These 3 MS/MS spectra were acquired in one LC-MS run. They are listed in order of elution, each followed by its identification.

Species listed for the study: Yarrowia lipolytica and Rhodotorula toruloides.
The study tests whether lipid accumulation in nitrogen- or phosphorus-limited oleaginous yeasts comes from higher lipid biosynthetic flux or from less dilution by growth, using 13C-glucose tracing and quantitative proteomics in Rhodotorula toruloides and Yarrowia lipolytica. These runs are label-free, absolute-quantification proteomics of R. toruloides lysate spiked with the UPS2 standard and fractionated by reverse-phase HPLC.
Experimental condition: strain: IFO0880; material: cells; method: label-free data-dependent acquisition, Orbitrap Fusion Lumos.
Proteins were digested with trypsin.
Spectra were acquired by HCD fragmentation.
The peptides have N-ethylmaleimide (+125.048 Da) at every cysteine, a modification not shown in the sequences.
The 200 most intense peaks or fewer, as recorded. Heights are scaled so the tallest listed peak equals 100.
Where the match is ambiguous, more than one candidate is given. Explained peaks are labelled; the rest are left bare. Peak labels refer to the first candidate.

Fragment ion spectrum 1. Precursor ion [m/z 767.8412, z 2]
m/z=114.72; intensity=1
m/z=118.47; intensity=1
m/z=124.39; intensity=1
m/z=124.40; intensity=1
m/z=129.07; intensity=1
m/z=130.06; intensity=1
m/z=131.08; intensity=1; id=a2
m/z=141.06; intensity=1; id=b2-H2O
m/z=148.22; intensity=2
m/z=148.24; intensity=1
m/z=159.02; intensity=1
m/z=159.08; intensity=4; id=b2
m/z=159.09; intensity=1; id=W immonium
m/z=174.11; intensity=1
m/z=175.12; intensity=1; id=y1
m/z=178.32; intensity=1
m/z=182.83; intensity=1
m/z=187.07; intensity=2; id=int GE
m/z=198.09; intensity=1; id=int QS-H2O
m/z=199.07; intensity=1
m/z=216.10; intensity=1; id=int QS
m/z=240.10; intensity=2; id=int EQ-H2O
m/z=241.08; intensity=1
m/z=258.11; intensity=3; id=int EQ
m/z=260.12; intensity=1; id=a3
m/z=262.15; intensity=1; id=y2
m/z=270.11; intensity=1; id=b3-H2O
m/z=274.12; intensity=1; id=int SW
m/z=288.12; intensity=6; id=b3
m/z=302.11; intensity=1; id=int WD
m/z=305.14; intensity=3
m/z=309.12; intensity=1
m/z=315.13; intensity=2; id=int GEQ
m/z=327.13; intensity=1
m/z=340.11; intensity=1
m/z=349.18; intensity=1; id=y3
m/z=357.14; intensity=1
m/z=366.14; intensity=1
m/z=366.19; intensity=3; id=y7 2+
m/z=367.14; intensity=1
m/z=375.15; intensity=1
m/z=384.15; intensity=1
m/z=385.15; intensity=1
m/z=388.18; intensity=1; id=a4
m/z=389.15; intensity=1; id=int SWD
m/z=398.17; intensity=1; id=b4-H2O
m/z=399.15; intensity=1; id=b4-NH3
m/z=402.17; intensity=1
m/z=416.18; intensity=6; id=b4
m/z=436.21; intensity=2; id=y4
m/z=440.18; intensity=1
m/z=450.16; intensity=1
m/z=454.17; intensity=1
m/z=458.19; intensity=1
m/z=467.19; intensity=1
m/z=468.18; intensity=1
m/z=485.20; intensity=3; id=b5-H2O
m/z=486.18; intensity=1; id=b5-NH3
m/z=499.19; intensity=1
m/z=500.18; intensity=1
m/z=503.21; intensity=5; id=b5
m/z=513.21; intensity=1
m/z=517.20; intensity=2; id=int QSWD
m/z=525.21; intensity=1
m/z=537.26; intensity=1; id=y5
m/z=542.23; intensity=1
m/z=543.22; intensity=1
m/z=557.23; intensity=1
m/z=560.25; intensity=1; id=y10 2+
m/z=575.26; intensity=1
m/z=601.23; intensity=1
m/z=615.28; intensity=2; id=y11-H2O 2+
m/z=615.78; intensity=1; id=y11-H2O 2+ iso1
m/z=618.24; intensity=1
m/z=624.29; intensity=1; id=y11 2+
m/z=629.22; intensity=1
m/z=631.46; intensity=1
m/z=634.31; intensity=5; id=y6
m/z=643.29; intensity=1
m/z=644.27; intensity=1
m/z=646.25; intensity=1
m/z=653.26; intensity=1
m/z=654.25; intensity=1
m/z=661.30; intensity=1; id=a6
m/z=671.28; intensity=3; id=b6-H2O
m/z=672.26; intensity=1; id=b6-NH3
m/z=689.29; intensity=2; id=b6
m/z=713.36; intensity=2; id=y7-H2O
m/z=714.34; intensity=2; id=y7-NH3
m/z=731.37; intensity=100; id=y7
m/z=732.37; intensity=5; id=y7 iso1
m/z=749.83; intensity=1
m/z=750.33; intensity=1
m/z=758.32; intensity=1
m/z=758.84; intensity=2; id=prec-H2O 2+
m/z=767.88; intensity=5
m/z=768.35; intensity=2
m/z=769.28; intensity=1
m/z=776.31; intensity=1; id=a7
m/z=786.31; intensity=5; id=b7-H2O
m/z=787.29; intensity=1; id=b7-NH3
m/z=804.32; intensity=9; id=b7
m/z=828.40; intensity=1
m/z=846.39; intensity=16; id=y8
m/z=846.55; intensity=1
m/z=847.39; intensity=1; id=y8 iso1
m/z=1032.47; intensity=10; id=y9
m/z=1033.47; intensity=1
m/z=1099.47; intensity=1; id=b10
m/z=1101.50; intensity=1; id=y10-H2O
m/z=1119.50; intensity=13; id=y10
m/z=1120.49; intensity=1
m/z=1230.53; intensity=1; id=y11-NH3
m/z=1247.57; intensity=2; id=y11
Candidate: TGEQSWDPPTSSSR (almost certain, 99%)
Error: -1.1 ppm

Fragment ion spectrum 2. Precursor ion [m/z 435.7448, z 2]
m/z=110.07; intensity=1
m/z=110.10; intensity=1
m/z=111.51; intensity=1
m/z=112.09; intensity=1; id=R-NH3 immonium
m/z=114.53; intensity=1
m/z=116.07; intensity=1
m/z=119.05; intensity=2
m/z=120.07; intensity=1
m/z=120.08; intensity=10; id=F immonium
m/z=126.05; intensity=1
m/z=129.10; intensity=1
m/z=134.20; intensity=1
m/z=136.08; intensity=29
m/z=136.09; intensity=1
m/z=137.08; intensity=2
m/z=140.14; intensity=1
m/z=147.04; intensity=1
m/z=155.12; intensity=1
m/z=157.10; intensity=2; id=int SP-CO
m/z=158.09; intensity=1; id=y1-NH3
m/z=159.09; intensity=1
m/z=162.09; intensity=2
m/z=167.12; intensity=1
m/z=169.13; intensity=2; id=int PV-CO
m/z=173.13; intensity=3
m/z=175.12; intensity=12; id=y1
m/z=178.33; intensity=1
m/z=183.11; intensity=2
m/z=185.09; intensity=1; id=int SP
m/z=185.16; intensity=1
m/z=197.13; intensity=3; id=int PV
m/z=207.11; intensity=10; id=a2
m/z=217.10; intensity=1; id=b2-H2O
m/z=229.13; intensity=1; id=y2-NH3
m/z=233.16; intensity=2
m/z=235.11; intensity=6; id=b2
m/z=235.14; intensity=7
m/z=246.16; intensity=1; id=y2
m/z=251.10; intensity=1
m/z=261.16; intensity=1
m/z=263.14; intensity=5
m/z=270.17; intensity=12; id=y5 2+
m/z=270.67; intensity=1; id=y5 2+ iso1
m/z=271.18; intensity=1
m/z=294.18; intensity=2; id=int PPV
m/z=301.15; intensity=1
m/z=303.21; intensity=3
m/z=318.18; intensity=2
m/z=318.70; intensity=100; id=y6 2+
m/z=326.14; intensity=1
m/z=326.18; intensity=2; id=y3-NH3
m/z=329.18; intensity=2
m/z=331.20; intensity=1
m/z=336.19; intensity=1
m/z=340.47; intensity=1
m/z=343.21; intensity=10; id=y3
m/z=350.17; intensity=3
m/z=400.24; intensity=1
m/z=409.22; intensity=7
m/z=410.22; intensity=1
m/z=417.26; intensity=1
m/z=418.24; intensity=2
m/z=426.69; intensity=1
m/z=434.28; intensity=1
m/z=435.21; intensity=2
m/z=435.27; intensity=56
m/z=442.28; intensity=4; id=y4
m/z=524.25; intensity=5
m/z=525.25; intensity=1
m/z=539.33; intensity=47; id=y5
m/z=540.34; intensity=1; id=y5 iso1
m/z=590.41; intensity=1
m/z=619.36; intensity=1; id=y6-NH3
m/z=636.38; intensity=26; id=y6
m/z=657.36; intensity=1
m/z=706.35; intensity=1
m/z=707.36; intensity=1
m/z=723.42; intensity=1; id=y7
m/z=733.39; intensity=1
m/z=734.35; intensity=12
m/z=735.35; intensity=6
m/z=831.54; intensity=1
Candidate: FSPPVPAR (almost certain, 99%)
Error: -1.0 ppm

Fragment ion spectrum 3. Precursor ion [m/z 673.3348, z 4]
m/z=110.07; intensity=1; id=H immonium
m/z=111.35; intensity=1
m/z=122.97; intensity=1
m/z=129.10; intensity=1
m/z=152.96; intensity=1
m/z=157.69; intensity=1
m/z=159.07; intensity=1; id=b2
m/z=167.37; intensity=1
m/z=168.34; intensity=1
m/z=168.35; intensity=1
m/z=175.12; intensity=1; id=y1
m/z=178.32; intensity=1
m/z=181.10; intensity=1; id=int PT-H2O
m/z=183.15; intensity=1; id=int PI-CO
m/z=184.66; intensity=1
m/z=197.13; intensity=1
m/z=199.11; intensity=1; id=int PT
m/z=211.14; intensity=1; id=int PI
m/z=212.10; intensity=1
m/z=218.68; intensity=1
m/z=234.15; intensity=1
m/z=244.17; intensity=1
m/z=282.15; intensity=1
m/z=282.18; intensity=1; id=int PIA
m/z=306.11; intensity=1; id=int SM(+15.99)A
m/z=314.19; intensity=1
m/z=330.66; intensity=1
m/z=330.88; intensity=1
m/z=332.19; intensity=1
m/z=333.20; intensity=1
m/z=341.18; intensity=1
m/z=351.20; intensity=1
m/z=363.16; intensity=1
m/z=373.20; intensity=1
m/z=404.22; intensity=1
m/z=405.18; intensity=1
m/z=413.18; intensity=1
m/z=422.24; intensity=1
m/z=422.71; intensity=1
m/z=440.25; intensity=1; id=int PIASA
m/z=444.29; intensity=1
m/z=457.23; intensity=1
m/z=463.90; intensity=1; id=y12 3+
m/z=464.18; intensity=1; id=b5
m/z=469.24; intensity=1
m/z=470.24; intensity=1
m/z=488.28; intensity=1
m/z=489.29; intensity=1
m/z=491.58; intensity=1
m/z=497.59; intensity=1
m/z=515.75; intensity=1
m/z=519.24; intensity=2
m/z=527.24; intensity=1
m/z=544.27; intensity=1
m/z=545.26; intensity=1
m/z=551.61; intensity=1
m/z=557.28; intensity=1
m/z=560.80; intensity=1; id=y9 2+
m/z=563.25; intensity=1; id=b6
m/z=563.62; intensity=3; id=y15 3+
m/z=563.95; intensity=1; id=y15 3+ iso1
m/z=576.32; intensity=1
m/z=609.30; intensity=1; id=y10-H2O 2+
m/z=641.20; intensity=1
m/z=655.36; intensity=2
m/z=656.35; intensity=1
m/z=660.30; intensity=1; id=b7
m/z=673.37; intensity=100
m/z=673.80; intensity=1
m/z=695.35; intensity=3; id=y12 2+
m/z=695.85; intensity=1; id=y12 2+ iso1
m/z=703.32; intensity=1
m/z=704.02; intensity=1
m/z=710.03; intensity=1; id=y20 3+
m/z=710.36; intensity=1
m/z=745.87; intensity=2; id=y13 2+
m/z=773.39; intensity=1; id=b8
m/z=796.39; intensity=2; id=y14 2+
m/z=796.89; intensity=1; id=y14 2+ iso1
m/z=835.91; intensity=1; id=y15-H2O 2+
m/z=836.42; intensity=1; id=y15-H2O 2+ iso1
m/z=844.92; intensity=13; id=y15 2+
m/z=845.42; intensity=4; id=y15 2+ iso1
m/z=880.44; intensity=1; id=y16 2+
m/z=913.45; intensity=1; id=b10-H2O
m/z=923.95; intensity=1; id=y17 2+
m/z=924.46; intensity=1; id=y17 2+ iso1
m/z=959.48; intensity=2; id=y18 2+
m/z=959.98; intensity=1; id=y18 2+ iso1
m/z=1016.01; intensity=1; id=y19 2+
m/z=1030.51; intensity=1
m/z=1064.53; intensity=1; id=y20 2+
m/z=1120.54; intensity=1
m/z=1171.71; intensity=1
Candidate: ASSM(+15.99)AVPIASAPTTPGDHEERPPLSR (almost certain, 99%)
Error: -1.1 ppm